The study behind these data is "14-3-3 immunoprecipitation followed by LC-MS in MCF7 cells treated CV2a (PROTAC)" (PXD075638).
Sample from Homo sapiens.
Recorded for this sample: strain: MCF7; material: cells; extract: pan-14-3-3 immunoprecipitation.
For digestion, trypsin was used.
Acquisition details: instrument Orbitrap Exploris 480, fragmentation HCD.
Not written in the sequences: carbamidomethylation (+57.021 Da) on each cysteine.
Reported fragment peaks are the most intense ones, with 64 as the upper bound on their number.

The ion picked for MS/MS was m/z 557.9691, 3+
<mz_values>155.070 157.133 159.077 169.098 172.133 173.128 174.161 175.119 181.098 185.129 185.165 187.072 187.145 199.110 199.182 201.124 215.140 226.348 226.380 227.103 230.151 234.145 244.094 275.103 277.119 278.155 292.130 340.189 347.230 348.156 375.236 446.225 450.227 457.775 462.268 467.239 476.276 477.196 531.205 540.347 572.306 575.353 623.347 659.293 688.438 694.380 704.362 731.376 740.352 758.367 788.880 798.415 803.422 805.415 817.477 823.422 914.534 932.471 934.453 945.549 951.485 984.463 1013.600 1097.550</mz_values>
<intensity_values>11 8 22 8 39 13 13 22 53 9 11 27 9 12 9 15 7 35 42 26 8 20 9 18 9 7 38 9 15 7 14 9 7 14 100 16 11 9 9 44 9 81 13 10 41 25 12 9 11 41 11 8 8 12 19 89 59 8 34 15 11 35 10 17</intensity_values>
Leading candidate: ADDQTKVPEIISSIR (confidence 0.99)
Mods: none
Error: +0.9 ppm
From protein: TBC1 domain family member 1 (TBC1D1, Q86TI0)
Residues: 134-148
Taxon: Homo sapiens
Observed mass: 1670.885 Da
Matched peaks:
* 159.077 = a2
* 175.119 = y1
* 187.072 = b2
* 340.189 = int PEI
* 375.236 = y3
* 457.775 = y8^2
* 462.268 = y4
* 531.205 = b5
* 575.353 = y5
* 659.293 = b6
* 688.438 = y6
* 740.352 = b7-H2O
* 758.367 = b7
* 817.477 = y7
* 914.534 = y8
* 984.463 = b9
* 1013.600 = y9
* 1097.550 = b10